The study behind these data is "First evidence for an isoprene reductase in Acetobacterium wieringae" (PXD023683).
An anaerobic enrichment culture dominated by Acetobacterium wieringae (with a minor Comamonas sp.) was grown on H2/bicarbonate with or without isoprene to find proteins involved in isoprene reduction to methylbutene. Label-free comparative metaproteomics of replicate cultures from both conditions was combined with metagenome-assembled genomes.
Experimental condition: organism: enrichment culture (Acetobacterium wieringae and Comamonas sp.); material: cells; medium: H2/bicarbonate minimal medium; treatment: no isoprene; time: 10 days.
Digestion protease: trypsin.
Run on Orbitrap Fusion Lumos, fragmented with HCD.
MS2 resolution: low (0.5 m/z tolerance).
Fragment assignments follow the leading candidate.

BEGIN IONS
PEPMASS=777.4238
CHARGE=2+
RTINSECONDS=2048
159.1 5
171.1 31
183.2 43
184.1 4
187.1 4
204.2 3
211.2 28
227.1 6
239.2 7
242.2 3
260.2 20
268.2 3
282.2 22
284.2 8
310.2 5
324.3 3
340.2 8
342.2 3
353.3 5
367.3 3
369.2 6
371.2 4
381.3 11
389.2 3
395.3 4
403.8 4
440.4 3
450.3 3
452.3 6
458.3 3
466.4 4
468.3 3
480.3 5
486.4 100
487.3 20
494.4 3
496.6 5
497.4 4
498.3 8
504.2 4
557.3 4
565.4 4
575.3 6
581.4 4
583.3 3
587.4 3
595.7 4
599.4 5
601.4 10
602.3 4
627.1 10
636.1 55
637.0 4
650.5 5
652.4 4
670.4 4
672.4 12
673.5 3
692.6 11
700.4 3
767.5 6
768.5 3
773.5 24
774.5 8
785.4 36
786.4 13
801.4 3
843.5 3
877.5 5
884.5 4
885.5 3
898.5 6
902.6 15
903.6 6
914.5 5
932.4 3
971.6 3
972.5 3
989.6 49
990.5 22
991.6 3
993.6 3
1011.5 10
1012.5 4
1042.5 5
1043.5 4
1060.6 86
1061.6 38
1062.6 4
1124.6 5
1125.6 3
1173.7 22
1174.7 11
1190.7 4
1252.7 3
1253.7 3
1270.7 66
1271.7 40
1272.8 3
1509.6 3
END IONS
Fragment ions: 260.2 [y2 +IK] | 389.2 [y3 +E] | 486.4 [y4 +P] | 601.4 [y5 +D] | 672.4 [y6 +A] | 773.5 [y7 +T] | 902.6 [y8 +E] | 989.6 [y9 +S] | 1060.6 [y10 +A] | 1173.7 [y11 +I] | 587.4 [y11++] | 1270.7 [y12 +P] | 636.1 [y12++] | 692.6 [y13++ +L] | 171.1 [b2 +VA] | 284.2 [b3 +L] | 381.3 [b4 +P] | 494.4 [b5 +I] | 565.4 [b6 +A] | 652.4 [b7 +S] | 242.2 [y2-H2O] | 371.2 [y3-H2O] | 468.3 [y4-H2O] | 583.3 [y5-H2O] | 884.5 [y8-H2O] | 971.6 [y9-H2O] | 972.5 [y9-NH3] | 1042.5 [y10-H2O] | 1252.7 [y12-H2O] | 1253.7 [y12-NH3] | 627.1 [y12-H2O++] | 353.3 [a4] | 466.4 [a5] | 487.3 [y4 13C] | 602.3 [y5 13C] | 673.5 [y6 13C] | 774.5 [y7 13C] | 903.6 [y8 13C] | 990.5 [y9 13C] | 1061.6 [y10 13C] | 1174.7 [y11 13C] | 1271.7 [y12 13C]
Likeliest peptide: VALPIASETADPEIK, almost certain, 99%
Elemental formula: C69H116N16O24
Theoretical neutral mass: 1552.8348 Da
Precursor error: -1.2 ppm
Matched intensity: 67%
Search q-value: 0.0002
Measured neutral mass: 1552.833 Da